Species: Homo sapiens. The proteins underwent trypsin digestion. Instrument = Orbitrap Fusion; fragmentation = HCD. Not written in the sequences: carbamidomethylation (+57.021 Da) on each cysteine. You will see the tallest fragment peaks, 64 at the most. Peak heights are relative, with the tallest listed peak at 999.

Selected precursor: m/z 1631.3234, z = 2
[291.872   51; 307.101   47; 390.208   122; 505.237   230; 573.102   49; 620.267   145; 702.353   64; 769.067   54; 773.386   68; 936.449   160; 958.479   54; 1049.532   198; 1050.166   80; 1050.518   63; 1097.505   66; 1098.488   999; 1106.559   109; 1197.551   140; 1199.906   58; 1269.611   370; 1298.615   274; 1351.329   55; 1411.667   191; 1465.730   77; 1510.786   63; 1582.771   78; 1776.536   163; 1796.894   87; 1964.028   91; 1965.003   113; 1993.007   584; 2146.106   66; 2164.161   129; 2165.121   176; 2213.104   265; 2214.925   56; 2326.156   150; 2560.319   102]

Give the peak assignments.
y3 +SQR at 390.208; y4 +D at 505.237; y5 +N(deam) at 620.267; y9 at 1098.488; y10 +V at 1197.551; y11 +T at 1298.615; y12 +I at 1411.667; y16 at 1796.894; y18 +PV at 1993.007; y20 +GY at 2213.104; y21 +L at 2326.156; y23 +AY at 2560.319; b6 at 702.353; b7 +A at 773.386; b8 +Y at 936.449; b9 +L at 1049.532; b10 +G at 1106.559; b11 +Y at 1269.611; b13 +PV at 1465.730; b18 at 1964.028; b20 +TV at 2164.161; b20-H2O at 2146.106

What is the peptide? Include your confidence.
MKEIAEAYLGYPVTNAVITVPAYFN(deam)DSQR (secure, 99%)

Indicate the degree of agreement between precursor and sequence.
With a calculated m/z of 1631.3105, the error comes to +7.9 ppm.